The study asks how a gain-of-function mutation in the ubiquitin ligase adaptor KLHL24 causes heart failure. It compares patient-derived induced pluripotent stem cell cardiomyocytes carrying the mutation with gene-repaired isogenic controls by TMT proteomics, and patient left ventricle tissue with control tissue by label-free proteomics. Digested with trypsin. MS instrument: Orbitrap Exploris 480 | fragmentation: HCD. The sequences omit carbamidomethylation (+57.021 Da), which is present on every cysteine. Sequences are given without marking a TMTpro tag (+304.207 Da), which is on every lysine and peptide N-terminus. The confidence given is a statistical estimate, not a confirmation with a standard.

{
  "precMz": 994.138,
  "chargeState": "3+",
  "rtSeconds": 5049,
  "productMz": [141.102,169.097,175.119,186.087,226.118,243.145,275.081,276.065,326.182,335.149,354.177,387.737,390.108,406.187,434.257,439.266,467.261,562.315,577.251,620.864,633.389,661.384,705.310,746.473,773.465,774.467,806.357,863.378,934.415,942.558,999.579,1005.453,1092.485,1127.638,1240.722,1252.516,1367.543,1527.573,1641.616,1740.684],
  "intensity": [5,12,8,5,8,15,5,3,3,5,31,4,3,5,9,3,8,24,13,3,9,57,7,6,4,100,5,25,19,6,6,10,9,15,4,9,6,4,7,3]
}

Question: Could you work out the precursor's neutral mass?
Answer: Taking the proton mass 1.00728 off the m/z and then multiplying by 3 gives 2979.392 Da.

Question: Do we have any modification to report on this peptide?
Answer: No modifications to list.

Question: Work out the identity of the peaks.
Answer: y1 175.12, y2 335.15, y3 406.19, y5 577.25, y6 705.31, y7 806.36, y8 863.38, y9 934.42, y10 1005.45, y11 1092.49, y12 1252.52, y13 1367.54, y14 1527.57, y15 1641.62, y16 1740.68, b1 434.26, b2 562.32, b3 661.38, b4 774.47, b6 942.56, b7 999.58, b8 1127.64, b9 1240.72, a3 633.39, a4 746.47, int(PA-CO) 141.10, int(PA) 169.10, int(GQ) 186.09, int(PAG) 226.12, int(NC) 275.08, int(CD) 276.07, int(PAGQ) 354.18, int(NCD) 390.11, int(PAGQI) 467.26

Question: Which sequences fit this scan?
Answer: EQVLPAGQIVNCDCSAAGTQGNACR (prob. 99%)

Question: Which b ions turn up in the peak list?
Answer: b1, b2, b3, b4, b6, b7, b8 and b9.